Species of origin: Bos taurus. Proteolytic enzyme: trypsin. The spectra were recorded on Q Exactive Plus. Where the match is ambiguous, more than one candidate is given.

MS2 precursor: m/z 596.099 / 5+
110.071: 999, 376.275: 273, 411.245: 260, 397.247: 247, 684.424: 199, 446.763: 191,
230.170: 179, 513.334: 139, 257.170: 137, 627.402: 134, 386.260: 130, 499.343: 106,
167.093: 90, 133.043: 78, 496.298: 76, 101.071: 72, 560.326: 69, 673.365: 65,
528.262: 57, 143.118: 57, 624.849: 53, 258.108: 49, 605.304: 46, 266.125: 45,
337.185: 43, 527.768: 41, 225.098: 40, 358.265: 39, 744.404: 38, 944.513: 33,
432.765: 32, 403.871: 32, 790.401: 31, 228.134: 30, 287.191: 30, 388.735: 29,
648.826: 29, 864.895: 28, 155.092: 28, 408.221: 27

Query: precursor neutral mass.
With 1.00728 as the proton mass, (m/z − 1.00728) × 5 = 2975.459 Da.

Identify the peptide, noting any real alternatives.
[TMT6plex]-GVLQGHAVQETDDTSHQEAAC[Carbamidomethyl]HK[TMT6plex]
Match confidence: 0.99

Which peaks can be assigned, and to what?
376.275 -> y(1) +K[TMT6plex]; 513.334 -> y(2) +H; 257.170 -> y(2)(2+); 673.365 -> y(3) +C[Carbamidomethyl]; 337.185 -> y(3)(2+); 744.404 -> y(4) +A; 408.221 -> y(5)(2+) +A; 605.304 -> y(8)(2+) +HQE; 403.871 -> y(8)(3+); 864.895 -> y(13)(2+); 287.191 -> b(1) +[TMT6plex]-G; 386.260 -> b(2) +V; 499.343 -> b(3) +L; 627.402 -> b(4) +Q; 684.424 -> b(5) +G; 411.245 -> b(6)(2+) +H; 446.763 -> b(7)(2+) +A; 496.298 -> b(8)(2+) +V; 560.326 -> b(9)(2+) +Q; 624.849 -> b(10)(2+) +E; 790.401 -> b(13)(2+) +TDD; 527.768 -> y(7)-H2O(2+); 528.262 -> y(7)-NH3(2+); 358.265 -> a(2); 225.098 -> int. SH; 228.134 -> int. VQ; 258.108 -> int. QE; 266.125 -> int. HQ; 101.071 -> Imm-Q; 110.071 -> Imm-H; 133.043 -> Imm-C(cam); 230.170 -> cleaved tag

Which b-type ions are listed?
b1, b2, b3, b4, b5, b6, b7, b8, b9, b10 and b13.